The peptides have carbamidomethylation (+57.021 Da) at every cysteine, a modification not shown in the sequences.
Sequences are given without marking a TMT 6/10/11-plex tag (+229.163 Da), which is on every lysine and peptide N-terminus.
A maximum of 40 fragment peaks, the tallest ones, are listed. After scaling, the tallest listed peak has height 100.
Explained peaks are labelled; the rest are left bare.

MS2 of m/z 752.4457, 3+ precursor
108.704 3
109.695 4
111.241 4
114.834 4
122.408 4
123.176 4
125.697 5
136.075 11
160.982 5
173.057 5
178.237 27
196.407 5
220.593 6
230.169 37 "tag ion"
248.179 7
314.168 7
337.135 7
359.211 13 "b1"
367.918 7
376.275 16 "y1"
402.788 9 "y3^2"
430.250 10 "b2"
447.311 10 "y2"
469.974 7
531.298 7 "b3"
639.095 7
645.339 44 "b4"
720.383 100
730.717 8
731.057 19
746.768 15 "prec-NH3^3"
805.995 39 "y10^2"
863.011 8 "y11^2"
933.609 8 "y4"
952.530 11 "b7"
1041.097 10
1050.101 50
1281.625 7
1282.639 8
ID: EATNPPIIQEEKAK, 99%
PTMs: only the fixed ones
Theoretical neutral mass: 2254.3141 Da
Precursor error: +0.5 ppm
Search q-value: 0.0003
Source protein: Protein disulfide-isomerase (PDIA3, A0ABI8ACP4)

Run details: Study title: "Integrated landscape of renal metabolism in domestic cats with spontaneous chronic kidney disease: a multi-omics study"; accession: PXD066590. The origin of the sample is Felis catus. Conditions of this sample: material: kidney cortex. Protein digestion was performed with trypsin. Which instrument? Orbitrap Fusion Lumos.